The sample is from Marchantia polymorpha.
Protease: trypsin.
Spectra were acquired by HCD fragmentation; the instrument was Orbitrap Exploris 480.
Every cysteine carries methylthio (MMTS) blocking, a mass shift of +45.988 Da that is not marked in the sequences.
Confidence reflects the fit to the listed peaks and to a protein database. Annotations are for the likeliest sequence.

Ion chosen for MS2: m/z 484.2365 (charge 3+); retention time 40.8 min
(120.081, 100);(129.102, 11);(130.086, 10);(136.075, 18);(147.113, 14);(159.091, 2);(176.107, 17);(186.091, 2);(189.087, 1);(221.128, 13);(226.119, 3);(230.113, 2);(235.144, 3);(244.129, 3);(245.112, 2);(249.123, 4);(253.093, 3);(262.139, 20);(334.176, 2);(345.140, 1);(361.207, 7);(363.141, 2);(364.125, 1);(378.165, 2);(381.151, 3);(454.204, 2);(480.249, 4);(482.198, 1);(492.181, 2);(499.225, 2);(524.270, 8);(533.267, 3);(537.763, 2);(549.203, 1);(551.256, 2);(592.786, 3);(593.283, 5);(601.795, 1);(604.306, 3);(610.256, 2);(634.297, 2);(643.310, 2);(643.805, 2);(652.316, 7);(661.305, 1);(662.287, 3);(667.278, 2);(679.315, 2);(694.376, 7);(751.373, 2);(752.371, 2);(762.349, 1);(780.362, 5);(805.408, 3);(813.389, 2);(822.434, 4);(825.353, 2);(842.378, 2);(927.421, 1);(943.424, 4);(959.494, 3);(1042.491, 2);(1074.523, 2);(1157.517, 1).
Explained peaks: 120.081 is imm. F; 262.139 is y2; 136.075 is imm. Y; 147.113 is y1; 221.128 is a2; 129.102 is y1-H2O; 130.086 is y1-NH3; 524.270 is y4; 652.316 is y11 2+; 694.376 is y6; 361.207 is y3; 593.283 is y10-NH3 2+; 480.249 is y8 2+; 822.434 is y7; 249.123 is b2; 592.786 is y10-H2O 2+; 253.093 is internal DH; 381.151 is internal QDH; 244.129 is y2-H2O; 805.408 is y7-NH3; 959.494 is y8; 1074.523 is y9; 230.113 is internal TQ; 537.763 is y9 2+; 334.176 is internal GIY; 245.112 is y2-NH3; 643.310 is y11-H2O 2+; 378.165 is internal YVD; 927.421 is b8; 601.795 is y10 2+; 345.140 is internal TQD; 482.198 is internal TQDH
Peptide call: FTQDHQGIYVDK
Posterior probability: 0.99
Modifications: none; Calculated mass: 1449.6888 Da; Error: -0.8 ppm; Backbone bonds with an ion: 10 of 11; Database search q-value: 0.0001; Order taken from the database: G7-I8